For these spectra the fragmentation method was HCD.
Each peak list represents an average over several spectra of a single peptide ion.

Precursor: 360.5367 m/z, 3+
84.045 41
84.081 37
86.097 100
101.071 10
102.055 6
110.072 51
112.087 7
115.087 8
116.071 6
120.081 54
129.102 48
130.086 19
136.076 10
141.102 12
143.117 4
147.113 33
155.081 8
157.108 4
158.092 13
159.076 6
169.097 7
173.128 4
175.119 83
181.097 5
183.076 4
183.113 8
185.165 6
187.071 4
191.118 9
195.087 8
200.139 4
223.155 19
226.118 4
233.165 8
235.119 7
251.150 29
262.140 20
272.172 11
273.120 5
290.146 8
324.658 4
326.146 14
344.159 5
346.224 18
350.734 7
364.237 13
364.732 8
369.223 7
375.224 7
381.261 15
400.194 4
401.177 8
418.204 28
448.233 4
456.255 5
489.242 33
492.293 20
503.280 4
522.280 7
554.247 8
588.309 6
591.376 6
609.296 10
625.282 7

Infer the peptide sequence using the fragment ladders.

Given a precursor m/z of 360.5367 and a charge of 3+, the neutral mass equals 1078.588 Da.

The y ladder begins at 19.018 (water plus a proton) and is read from the C-terminus:
y1 175.119: +156.101 = R
y2 290.146: +115.027 = D
y3 418.204: +128.058 = Q
y4 489.242: +71.038 = A
y5 588.309: +99.067 = V
Step from the last y ion to MH+: 491.29 = a gap of unknown composition

b series, read from the N-terminus, starting from a proton (1.007):
b2 251.150: +250.143 = a mass that would fit H + L/I
b3 364.237: +113.087 = L/I
b4 492.293: +128.056 = Q

So far the sequence reads (250.143 Da)LQVAQDR, with masses in place of the unread parts. Mass does not tell L from I, so L stands for either.

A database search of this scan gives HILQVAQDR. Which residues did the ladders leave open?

250.143 = HI (calculated 250.143)
Its calculated mass is 1078.588 Da, and the precursor gives 1078.588.

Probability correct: 0.99
Fragment assignments:
175.119 → y1
290.146 → y2
418.204 → y3
489.242 → y4
588.309 → y5
251.150 → b2
364.237 → b3
492.293 → b4
157.108 → y1-18
158.092 → y1-17
273.120 → y2-17
400.194 → y3-18
401.177 → y3-17
346.224 → b3-18
223.155 → a2
84.045 → immonium Q-17
86.097 → immonium L/I
101.071 → immonium Q
110.072 → immonium H
112.087 → immonium R-17